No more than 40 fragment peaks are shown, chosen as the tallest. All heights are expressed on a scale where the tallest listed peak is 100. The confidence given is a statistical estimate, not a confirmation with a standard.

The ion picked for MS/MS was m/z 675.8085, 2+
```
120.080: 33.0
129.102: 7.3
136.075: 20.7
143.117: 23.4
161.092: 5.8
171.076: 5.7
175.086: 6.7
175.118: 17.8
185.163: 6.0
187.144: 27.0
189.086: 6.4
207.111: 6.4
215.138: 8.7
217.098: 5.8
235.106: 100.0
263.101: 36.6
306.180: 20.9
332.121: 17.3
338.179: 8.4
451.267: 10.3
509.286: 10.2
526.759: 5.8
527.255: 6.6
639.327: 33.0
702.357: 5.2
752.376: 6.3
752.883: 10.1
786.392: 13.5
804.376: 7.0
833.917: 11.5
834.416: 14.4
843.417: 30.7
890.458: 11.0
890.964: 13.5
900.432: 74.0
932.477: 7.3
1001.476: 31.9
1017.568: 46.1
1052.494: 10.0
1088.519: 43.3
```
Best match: DFSTGGFGMIYR
Chance of being right: 0.99
Modified residues: none; Calculated mass: 1349.6074 Da; Error: -3.7 ppm; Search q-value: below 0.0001; From protein: DNA replication licensing factor mcm-5 (mcm-5, Q21902); Species: Caenorhabditis elegans
Peaks accounted for: 175.118 (y1), 338.179 (y2), 451.267 (y3), 639.327 (y5), 786.392 (y6), 843.417 (y7), 900.432 (y8), 1001.476 (y9), 1088.519 (y10), 263.101 (b2), 332.121 (b3-H2O), 235.106 (a2), 161.092 (internal ST-CO), 171.076 (internal ST-H2O), 189.086 (internal ST), 120.080 (Imm-F), 136.075 (Imm-Y)

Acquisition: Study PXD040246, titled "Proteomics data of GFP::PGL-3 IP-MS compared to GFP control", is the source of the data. Species: Caenorhabditis elegans. Recorded for this sample: material: embryos; treatment: heat stress (26 °C); extract: GFP-Trap immunoprecipitation. Protease: trypsin. Acquisition: HCD on Orbitrap Exploris 480.